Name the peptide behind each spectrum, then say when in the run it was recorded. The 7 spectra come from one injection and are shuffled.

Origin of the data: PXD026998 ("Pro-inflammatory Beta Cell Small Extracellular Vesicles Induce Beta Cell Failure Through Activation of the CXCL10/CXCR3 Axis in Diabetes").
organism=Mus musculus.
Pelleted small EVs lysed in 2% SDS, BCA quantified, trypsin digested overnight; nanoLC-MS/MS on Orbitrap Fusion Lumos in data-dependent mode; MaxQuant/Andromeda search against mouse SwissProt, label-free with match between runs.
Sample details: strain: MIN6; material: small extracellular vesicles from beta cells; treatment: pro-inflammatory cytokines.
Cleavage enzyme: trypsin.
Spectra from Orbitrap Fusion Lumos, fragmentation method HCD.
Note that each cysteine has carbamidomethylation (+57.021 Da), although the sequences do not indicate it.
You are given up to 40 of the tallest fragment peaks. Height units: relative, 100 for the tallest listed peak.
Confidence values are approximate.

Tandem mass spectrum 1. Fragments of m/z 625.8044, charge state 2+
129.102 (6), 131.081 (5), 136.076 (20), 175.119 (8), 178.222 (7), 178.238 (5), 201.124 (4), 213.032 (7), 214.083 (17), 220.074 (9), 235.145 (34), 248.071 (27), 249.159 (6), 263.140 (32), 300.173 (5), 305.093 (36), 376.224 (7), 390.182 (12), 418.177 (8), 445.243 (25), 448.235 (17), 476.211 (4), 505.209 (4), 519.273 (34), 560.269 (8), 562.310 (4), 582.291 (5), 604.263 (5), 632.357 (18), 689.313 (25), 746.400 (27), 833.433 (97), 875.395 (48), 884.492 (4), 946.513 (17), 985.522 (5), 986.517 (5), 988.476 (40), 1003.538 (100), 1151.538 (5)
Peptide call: SCGLSNLACIR - very strong
Assignments:
129.102 6 ?
131.081 5 ?
136.076 20 ?
175.119 8 y1
178.222 7 ?
178.238 5 ?
201.124 4 internal-LS
213.032 7 ?
214.083 17 ?
220.074 9 a2
235.145 34 ?
248.071 27 b2
249.159 6 ?
263.140 32 ?
300.173 5 ?
305.093 36 b3
376.224 7 ?
390.182 12 a4
418.177 8 b4
445.243 25 ?
448.235 17 y3
476.211 4 ?
505.209 4 b5
519.273 34 y4
560.269 8 ?
562.310 4 ?
582.291 5 y10++
604.263 5 ?
632.357 18 y5
689.313 25 ?
746.400 27 y6
833.433 97 y7
875.395 48 ?
884.492 4 ?
946.513 17 y8
985.522 5 y9-H2O
986.517 5 y9-NH3
988.476 40 ?
1003.538 100 y9
1151.538 5 ?
Eluted at 59.0 min

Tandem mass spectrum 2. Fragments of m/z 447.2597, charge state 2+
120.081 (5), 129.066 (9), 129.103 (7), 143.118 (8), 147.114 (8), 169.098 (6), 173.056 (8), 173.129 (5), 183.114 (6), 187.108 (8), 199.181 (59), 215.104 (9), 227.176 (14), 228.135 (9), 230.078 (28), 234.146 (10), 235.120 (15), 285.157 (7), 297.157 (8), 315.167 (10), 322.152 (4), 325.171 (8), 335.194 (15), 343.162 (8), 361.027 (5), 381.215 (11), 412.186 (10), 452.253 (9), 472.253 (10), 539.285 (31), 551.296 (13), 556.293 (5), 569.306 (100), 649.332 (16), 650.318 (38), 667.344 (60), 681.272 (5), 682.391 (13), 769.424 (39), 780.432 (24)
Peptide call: LLQSAFSK - very strong
Assignments:
120.081 5 immonium F
129.066 9 ?
129.103 7 y1-H2O
143.118 8 ?
147.114 8 y1
169.098 6 ?
173.056 8 ?
173.129 5 ?
183.114 6 ?
187.108 8 ?
199.181 59 a2
215.104 9 ?
227.176 14 b2
228.135 9 ?
230.078 28 ?
234.146 10 y2
235.120 15 ?
285.157 7 ?
297.157 8 ?
315.167 10 ?
322.152 4 ?
325.171 8 y6-H2O++
335.194 15 ?
343.162 8 ?
361.027 5 ?
381.215 11 y3
412.186 10 ?
452.253 9 y4
472.253 10 ?
539.285 31 y5
551.296 13 ?
556.293 5 ?
569.306 100 ?
649.332 16 y6-H2O
650.318 38 y6-NH3
667.344 60 y6
681.272 5 ?
682.391 13 ?
769.424 39 ?
780.432 24 y7
Likely co-fragmented peptide: GAVDGGLSIPHSTK, charge 3, m/z 446.91; its peaks: 129.066 [b2], 228.135 [b3], 335.194 [y3], 343.162 [b4], 472.253 [y4], 569.306 [y5], 682.391 [y6], 769.424 [y7]
Eluted at 43.7 min

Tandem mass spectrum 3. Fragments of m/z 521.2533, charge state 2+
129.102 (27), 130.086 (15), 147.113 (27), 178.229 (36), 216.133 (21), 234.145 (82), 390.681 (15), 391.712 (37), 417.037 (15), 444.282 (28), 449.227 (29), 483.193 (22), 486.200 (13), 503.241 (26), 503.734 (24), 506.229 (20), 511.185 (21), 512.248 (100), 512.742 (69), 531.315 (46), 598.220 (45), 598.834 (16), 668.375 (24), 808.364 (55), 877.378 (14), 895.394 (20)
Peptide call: GSDNHSPISK - very strong
Assignments:
129.102 27 y1-H2O
130.086 15 y1-NH3
147.113 27 y1
178.229 36 ?
216.133 21 y2-H2O
234.145 82 y2
390.681 15 ?
391.712 37 y7++
417.037 15 ?
444.282 28 y4
449.227 29 y8++
483.193 22 a5
486.200 13 ?
503.241 26 ?
503.734 24 ?
506.229 20 ?
511.185 21 b5
512.248 100 prec-H2O++
512.742 69 prec-NH3++
531.315 46 y5
598.220 45 b6
598.834 16 ?
668.375 24 y6
808.364 55 b8
877.378 14 b9-H2O
895.394 20 b9
Eluted at 17.5 min

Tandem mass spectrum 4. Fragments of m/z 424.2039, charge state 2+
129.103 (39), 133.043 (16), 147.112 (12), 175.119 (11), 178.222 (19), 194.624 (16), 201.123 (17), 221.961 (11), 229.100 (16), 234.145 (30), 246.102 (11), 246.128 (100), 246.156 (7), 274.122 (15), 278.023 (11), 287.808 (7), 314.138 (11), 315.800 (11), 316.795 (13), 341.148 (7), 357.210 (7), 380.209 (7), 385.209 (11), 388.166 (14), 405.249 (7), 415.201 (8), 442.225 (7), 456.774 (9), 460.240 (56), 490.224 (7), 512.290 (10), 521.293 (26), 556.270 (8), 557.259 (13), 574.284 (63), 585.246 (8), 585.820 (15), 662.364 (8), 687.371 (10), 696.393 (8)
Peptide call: CLNPESK - very strong
Assignments:
129.103 39 y1-H2O
133.043 16 a1
147.112 12 y1
175.119 11 ?
178.222 19 ?
194.624 16 ?
201.123 17 ?
221.961 11 ?
229.100 16 ?
234.145 30 y2
246.102 11 ?
246.128 100 a2
246.156 7 ?
274.122 15 b2
278.023 11 ?
287.808 7 ?
314.138 11 ?
315.800 11 ?
316.795 13 ?
341.148 7 internal-NPE
357.210 7 ?
380.209 7 ?
385.209 11 ?
388.166 14 b3
405.249 7 ?
415.201 8 prec-H2O++
442.225 7 y4-H2O
456.774 9 ?
460.240 56 y4
490.224 7 ?
512.290 10 ?
521.293 26 ?
556.270 8 y5-H2O
557.259 13 y5-NH3
574.284 63 y5
585.246 8 ?
585.820 15 ?
662.364 8 ?
687.371 10 y6
696.393 8 ?
Eluted at 20.2 min

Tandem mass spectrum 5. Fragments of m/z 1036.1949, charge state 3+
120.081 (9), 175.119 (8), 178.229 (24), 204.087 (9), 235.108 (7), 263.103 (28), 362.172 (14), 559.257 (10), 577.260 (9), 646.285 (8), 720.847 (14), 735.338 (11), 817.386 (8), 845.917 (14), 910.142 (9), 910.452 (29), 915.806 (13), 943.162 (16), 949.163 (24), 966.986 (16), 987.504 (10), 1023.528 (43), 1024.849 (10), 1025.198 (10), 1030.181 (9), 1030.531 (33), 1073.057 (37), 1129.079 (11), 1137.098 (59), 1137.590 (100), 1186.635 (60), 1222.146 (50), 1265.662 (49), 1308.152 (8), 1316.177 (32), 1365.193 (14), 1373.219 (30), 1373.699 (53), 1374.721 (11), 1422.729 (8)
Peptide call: FDVNTSAVQVLIEHIGNLDRAYEFAER - very strong
Assignments:
120.081 9 immonium F
175.119 8 y1
178.229 24 ?
204.087 9 ?
235.108 7 a2
263.103 28 b2
362.172 14 b3
559.257 10 b5-H2O
577.260 9 b5
646.285 8 b6-H2O
720.847 14 y12++
735.338 11 b7
817.386 8 b8-NH3
845.917 14 y14++
910.142 9 ?
910.452 29 y15++
915.806 13 y24+++
943.162 16 ?
949.163 24 ?
966.986 16 y16++
987.504 10 ?
1023.528 43 y17++
1024.849 10 ?
1025.198 10 ?
1030.181 9 prec-H2O+++
1030.531 33 prec-NH3+++
1073.057 37 y18++
1129.079 11 ?
1137.098 59 y19++
1137.590 100 y19++ 13C
1186.635 60 y20++
1222.146 50 y21++
1265.662 49 y22++
1308.152 8 ?
1316.177 32 y23++
1365.193 14 ?
1373.219 30 y24++
1373.699 53 ?
1374.721 11 ?
1422.729 8 y25++
Eluted at 98.6 min

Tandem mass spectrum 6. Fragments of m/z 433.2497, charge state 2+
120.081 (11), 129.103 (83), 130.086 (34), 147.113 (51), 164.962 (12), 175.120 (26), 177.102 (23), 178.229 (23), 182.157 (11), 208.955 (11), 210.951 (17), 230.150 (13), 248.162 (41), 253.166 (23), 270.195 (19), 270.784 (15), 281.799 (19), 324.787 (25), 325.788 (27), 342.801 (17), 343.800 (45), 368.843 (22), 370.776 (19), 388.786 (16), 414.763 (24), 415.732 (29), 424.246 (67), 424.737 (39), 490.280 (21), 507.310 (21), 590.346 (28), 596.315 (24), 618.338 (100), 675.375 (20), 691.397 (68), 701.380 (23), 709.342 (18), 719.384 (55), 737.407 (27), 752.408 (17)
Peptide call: IRYGQTK - very strong
Assignments:
120.081 11 ?
129.103 83 y1-H2O
130.086 34 y1-NH3
147.113 51 y1
164.962 12 ?
175.120 26 ?
177.102 23 ?
178.229 23 ?
182.157 11 ?
208.955 11 ?
210.951 17 ?
230.150 13 y2-H2O
248.162 41 y2
253.166 23 b2-NH3
270.195 19 b2
270.784 15 ?
281.799 19 ?
324.787 25 ?
325.788 27 ?
342.801 17 ?
343.800 45 ?
368.843 22 ?
370.776 19 ?
388.786 16 ?
414.763 24 ?
415.732 29 ?
424.246 67 prec-H2O++
424.737 39 prec-NH3++
490.280 21 b4
507.310 21 ?
590.346 28 a5
596.315 24 y5
618.338 100 b5
675.375 20 ?
691.397 68 a6
701.380 23 b6-H2O
709.342 18 ?
719.384 55 b6
737.407 27 ?
752.408 17 y6
Eluted at 17.0 min

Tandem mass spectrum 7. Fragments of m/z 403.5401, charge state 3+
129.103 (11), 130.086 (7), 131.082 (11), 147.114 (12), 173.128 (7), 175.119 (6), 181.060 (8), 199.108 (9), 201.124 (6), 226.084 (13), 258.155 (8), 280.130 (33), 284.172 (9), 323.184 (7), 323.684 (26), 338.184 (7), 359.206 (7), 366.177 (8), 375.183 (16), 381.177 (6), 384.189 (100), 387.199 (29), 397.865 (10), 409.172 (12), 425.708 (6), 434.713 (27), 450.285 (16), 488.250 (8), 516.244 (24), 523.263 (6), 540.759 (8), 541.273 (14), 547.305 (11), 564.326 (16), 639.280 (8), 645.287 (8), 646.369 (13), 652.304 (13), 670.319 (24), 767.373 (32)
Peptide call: RTEEENFRK - very strong
Assignments:
129.103 11 y1-H2O
130.086 7 y1-NH3
131.082 11 ?
147.114 12 y1
173.128 7 ?
175.119 6 ?
181.060 8 ?
199.108 9 ?
201.124 6 ?
226.084 13 ?
258.155 8 b2
280.130 33 ?
284.172 9 ?
323.184 7 ?
323.684 26 ?
338.184 7 y5-H2O++
359.206 7 a3
366.177 8 ?
375.183 16 ?
381.177 6 ?
384.189 100 ?
387.199 29 b3
397.865 10 prec-NH3+++
409.172 12 ?
425.708 6 ?
434.713 27 ?
450.285 16 y3
488.250 8 a4
516.244 24 b4
523.263 6 ?
540.759 8 ?
541.273 14 ?
547.305 11 y4-NH3
564.326 16 y4
639.280 8 ?
645.287 8 b5
646.369 13 ?
652.304 13 ?
670.319 24 ?
767.373 32 ?
Eluted at 17.0 min